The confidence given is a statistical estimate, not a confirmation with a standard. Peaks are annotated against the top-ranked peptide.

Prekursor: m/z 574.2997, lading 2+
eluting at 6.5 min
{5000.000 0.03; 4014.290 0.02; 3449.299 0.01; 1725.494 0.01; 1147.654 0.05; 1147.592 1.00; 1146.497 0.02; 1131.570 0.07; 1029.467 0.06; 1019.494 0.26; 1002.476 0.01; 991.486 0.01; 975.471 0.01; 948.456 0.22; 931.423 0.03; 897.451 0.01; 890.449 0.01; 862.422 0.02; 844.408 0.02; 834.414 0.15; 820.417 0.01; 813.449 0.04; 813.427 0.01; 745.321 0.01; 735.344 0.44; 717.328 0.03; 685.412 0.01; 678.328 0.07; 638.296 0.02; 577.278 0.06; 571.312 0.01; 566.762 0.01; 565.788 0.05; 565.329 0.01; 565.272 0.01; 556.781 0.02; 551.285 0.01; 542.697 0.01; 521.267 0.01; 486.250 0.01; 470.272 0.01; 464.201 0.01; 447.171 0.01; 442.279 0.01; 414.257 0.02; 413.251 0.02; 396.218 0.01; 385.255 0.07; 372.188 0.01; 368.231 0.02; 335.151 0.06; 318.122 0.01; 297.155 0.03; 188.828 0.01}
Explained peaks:
precursor	1147.592
y6	735.344
y9	1019.494
y8	948.456
y7	834.414
y5	678.328
a4	385.255
y2	335.151
y4	577.278
precursor-NH3++	565.788
b8	813.449
b3-NH3	297.155
y8-NH3	931.423
y6-H2O	717.328
b4	413.251
b5	470.272
y2-NH3	318.122
a5	442.279
y3-NH3	447.171
b6	571.312
internal NVGT	372.188
y9-NH3	1002.476
Top candidate: KANVGTIEC[Carbamidomethyl]R
Assignment confidence: very high
PTMs: carbamidomethylation on C9
Molecular formula: C46H82N16O16S
Calculated mass: 1146.5815 Da
Precursor error: +2.9 ppm
Share of listed intensity explained: 81%
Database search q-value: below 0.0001
Observed mass: 1146.585 Da
Order taken from the database: I7-E8, C9-R10

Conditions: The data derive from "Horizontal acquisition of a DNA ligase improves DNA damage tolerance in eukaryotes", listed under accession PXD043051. The biological material was derived from Adineta vaga. Sample conditions: material: whole animal soluble protein extract. Protein cleavage by trypsin. The spectra were recorded on timsTOF Pro.